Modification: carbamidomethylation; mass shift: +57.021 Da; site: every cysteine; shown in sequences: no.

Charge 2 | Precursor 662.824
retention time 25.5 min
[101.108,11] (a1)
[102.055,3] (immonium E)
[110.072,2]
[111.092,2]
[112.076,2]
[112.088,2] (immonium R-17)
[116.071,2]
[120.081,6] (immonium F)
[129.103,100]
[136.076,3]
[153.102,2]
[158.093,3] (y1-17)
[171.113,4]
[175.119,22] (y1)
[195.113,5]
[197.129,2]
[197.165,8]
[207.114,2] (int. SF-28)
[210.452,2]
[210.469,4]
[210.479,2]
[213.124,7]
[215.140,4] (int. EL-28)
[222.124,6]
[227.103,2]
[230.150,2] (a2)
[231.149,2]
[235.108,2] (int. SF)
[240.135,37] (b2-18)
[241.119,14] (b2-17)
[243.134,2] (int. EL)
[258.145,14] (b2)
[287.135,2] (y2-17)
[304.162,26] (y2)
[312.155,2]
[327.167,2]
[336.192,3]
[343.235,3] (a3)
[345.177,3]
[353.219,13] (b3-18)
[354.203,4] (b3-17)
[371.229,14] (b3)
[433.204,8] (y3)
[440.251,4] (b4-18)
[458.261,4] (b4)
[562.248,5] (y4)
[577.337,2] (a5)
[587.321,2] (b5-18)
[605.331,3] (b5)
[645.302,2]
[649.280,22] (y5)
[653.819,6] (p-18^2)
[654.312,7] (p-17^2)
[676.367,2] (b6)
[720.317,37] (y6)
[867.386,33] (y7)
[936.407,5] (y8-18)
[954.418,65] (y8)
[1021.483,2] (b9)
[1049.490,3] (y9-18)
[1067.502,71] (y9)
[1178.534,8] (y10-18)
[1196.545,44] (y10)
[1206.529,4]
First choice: KELSFASEEER
ID confidence: 0.99
Elemental formula: C56H89N15O22
Monoisotopic mass: 1323.6307 Da
Bond coverage: 10 of 10
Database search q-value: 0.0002
Residues whose order the peaks leave open: none

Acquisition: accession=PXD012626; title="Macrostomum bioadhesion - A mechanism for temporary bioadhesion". This sample is of Macrostomum lignano origin. Experimental condition: strain: DV1; material: tail tissue; extract: deglycosylated. Protease for the digest: Lys-N. Which instrument and fragmentation? Q Exactive and HCD.